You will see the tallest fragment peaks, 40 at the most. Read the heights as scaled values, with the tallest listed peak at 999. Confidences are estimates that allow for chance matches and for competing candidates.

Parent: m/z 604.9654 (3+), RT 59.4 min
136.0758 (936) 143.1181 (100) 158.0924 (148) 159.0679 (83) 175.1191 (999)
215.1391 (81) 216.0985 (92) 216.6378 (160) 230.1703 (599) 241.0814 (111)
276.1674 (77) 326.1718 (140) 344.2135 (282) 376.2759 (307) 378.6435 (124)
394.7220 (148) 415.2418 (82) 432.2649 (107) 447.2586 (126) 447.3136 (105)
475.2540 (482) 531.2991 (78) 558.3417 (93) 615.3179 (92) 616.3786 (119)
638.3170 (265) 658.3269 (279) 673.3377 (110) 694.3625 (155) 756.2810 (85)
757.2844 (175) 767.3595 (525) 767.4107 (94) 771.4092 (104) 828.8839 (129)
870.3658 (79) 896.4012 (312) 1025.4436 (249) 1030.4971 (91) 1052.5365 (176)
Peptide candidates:
  (+229.16)-NMYEEEINETRR | 99%
Modifications: a TMT 6/10/11-plex tag on the N-terminus; Chemical formula: C72[13C]4H122N21[15N]O27S; Intensity explained: 68%; Bond coverage: 8 of 11; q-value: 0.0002; Neutral mass: 1811.874 Da; Order not fixed by the main ion series: I7-E9, T10-R11
Ions assigned: 175.1191 [y1] | 136.0758 [immonium Y] | 230.1703 [tag ion] | 767.3595 [b4] | 475.2540 [b2] | 896.4012 [b5] | 344.2135 [b1] | 658.3269 [y5-NH3] | 638.3170 [b3] | 1025.4436 [b6] | 216.6378 [y3^2] | 158.0924 [y1-NH3] | 394.7220 [y6^2] | 447.2586 [a2] | 432.2649 [y3] | 771.4092 [y6-NH3] | 415.2418 [y3-NH3]

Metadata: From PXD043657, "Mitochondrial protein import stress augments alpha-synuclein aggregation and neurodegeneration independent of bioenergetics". The sample material stems from Mus musculus. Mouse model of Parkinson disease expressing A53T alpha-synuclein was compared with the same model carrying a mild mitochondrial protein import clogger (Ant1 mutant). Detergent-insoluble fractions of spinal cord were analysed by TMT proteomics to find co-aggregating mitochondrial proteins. Conditions of this sample: material: spinal cord, Triton X-100 insoluble fraction; extract: 0.5% Triton X-100 insoluble fraction. Proteins were subjected to digestion with trypsin. Instrument of acquisition: Orbitrap Fusion Lumos.